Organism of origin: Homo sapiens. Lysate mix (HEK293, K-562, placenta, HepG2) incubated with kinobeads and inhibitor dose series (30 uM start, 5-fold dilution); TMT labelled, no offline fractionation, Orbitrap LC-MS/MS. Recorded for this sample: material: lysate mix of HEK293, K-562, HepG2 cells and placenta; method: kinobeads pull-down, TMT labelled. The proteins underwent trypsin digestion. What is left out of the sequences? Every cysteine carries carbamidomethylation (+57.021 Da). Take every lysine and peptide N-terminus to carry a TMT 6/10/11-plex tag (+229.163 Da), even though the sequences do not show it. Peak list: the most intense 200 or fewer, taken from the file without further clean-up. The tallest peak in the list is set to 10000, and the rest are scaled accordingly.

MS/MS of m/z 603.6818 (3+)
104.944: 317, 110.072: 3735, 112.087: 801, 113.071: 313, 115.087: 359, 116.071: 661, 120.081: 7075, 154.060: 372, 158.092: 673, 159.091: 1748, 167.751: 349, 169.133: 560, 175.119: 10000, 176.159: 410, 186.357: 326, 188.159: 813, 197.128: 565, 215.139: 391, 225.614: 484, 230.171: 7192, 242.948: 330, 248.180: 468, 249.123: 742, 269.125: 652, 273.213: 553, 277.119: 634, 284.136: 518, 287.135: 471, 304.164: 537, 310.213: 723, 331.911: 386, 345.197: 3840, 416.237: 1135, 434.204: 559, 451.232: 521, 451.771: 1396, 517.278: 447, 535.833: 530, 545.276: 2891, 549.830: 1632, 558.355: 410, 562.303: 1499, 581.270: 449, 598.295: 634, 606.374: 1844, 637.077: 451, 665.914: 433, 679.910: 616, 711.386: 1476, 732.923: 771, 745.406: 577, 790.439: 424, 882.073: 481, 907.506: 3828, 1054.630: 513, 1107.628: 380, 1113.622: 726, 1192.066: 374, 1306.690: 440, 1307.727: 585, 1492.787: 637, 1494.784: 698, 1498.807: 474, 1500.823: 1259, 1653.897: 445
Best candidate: DAEKPVLFFER
Posterior probability: 0.99
Precursor mass error: -0.1 ppm; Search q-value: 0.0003; From protein: Deoxycytidine kinase (DCK, P27707); Taxon: Homo sapiens; Measured neutral mass: 1808.024 Da
Fragment assignments:
112.09 R-NH3 immonium
120.08 F immonium
158.09 y1-NH3
169.13 PV-CO internal
175.12 y1
197.13 PV internal
230.17 whole tag
249.12 FE-CO internal
277.12 FE internal
287.14 y2-NH3
304.16 y2
310.21 PVL internal
345.20 b1
416.24 b2
434.20 y3-NH3
451.23 y3
451.77 b4²⁺
517.28 a3
545.28 b3
549.83 b6²⁺
581.27 y4-NH3
598.30 y4
606.37 b7²⁺
679.91 b8²⁺
711.39 y5
732.92 y10²⁺
907.51 y7